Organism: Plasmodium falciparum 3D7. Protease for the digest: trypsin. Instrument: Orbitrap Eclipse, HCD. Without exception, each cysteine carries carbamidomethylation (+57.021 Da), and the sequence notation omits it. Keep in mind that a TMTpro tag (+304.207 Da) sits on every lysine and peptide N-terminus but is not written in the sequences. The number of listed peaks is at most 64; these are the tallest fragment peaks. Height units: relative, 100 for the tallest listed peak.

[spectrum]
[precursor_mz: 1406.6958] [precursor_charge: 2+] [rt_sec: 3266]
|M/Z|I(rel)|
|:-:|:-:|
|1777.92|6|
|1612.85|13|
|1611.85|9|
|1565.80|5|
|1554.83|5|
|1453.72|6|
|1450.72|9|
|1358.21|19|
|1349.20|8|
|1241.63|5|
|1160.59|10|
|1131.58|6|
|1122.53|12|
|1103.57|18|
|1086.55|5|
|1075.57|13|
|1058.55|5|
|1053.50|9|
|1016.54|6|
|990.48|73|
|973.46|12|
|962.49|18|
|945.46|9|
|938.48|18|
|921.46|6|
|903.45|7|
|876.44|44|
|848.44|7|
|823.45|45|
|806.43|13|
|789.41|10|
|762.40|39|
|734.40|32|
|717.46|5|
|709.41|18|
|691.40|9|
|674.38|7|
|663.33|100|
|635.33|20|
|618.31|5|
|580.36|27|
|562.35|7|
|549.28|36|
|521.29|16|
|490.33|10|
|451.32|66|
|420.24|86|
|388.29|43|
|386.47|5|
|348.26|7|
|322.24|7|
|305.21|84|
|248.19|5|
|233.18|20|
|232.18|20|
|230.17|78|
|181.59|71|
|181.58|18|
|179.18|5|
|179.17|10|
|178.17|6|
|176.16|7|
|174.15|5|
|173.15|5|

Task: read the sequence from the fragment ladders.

Neutral precursor mass: 2811.377 Da, from m/z 1406.6958 at charge 2+.

With water plus a proton (19.018) as the starting point, the y ladder from the C-terminus reads:
y1 451.32: +432.30 = K(+304.21)
y2 580.36: +129.04 = E
y3 709.41: +129.05 = E
y4 823.45: +114.04 = N
y5 938.48: +115.03 = D
y6 1053.50: +115.02 = D
From the final y ion to the full peptide (MH+): 1758.88 = a stretch that the mass alone does not identify

b series, N-terminal end first, starting from the mass of a proton (1.007):
b1 420.24: +419.23 = D with the terminal +304.21
b2 549.28: +129.04 = E
b3 663.33: +114.05 = N
b4 762.40: +99.07 = V
b5 876.44: +114.04 = N
b6 990.48: +114.04 = N
b7 1103.57: +113.09 = L/I
b8 1160.59: +57.02 = G

Across the two ladders, b 1160.59 to the complement of y 1053.50: 599.30 = a stretch that the mass alone does not identify

Together the steps give DENVNNLG<gap 599.30>DDNEEK, with each open stretch written as its mass. Any L could be I.

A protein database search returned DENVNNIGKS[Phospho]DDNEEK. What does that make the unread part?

K[TMTpro]S[Phospho] weighs 599.300, for the gap of 599.30.
The whole peptide comes to 2811.375 Da, against 2811.377 measured.

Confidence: 0.99
Peaks accounted for: {"663.33": "b3+", "420.24": "b1+", "305.21": "cleaved tag", "990.48": "b6+", "451.32": "y1+", "823.45": "y4+", "876.44": "b5+", "762.40": "b4+", "549.28": "b2+", "734.40": "a4+", "580.36": "y2+", "635.33": "a3+", "938.48": "y5+", "1103.57": "b7+", "709.41": "y3+", "962.49": "a6+", "521.29": "a2+", "1612.85": "y9-H3PO4+ isotope", "806.43": "y4-NH3+", "1075.57": "a7+", "1122.53": "y7-H3PO4+", "973.46": "b6-NH3+", "490.33": "internal GK", "1160.59": "b8+", "1611.85": "y9-H3PO4+", "691.40": "y3-H2O+", "1053.50": "y6+", "848.44": "a5+", "903.45": "y10-NH3++", "562.35": "y2-H2O+", "921.46": "y5-NH3+", "717.46": "internal NIGK", "1554.83": "y8-H3PO4+"}